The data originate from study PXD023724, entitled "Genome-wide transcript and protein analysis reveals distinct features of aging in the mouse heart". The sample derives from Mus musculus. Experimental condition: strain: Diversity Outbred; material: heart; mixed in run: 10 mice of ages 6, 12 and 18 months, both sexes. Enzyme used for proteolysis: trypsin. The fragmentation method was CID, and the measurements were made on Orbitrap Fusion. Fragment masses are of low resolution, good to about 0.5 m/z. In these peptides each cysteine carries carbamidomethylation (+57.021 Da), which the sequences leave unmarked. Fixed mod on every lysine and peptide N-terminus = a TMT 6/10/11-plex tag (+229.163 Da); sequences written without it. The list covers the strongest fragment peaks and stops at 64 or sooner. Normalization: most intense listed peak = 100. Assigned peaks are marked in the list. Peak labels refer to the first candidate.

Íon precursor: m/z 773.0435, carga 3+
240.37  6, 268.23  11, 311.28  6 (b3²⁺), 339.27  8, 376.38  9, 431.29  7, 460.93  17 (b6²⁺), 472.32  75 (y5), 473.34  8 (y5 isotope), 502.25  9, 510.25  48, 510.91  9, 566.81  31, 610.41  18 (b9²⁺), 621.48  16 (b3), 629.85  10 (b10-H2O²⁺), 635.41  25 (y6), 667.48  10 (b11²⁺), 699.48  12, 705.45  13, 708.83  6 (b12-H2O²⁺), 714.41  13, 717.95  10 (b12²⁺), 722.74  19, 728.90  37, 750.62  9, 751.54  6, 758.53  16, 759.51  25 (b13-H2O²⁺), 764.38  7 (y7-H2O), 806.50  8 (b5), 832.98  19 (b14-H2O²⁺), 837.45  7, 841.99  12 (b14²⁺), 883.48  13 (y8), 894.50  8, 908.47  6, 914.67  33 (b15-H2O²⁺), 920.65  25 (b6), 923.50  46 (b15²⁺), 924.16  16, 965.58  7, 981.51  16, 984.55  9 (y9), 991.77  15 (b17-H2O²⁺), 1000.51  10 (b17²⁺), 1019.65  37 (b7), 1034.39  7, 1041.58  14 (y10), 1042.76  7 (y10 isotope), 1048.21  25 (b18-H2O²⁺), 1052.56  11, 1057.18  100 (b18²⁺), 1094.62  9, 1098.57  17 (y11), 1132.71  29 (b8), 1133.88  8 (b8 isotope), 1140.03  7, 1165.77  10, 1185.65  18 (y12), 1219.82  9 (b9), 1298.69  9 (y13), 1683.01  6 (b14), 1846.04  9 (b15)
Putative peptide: DLYANNVLSGGTTM(+15.99)YPGIAD (confidence 99%)
Mass error: -2.6 ppm; Bonds covered: 13 of 19; Order not fixed by the main ion series: D1-Y3, A4-N5, T13-M14, P16-G17, A19-D20